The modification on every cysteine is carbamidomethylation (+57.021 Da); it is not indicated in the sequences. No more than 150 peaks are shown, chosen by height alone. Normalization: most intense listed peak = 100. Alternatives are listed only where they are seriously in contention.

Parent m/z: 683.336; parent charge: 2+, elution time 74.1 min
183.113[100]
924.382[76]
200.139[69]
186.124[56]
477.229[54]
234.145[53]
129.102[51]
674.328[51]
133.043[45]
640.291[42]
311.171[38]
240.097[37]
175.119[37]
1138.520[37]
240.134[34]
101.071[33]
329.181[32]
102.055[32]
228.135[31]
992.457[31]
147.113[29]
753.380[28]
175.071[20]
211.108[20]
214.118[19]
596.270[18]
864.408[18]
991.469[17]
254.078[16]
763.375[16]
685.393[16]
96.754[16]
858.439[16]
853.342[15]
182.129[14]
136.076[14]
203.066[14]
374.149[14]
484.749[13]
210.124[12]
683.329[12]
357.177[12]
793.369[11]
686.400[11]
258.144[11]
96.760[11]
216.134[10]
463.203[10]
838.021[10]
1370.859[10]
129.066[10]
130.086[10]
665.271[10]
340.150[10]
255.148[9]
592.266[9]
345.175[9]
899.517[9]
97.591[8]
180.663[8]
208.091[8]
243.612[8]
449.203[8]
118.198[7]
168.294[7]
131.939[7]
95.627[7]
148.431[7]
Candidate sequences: {"QVEQQLYNESK": "almost certain, 99%"}
Modifications: none
Elemental formula: C58H92N16O22
Monoisotopic mass: 1364.6572 Da
Explained intensity: 43%
Bonds covered: 7 of 10
Measured neutral mass: 1364.657 Da
Peak annotations:
a1	101.071
imm(E)	102.055
y1-H2O	129.102
y1-NH3	130.086
imm(Y)	136.076
y1	147.113
a2	200.139
b2-H2O	210.124
b2-NH3	211.108
y2-H2O	216.134
b2	228.135
y2	234.145
a3	329.181
b3-NH3	340.150
y3-H2O	345.175
b3	357.177
y4	477.229
b5-NH3	596.270
y5	640.291
parent-H2O^2	674.328
y6	753.380
y7-NH3	864.408
y8-NH3	992.457

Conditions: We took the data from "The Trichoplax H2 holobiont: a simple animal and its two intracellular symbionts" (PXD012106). Derived from Trichoplax sp. H2. Experimental condition: material: whole animals. The proteins had been digested by trypsin. The measurements used Q Exactive as the mass spectrometer and HCD for fragmentation.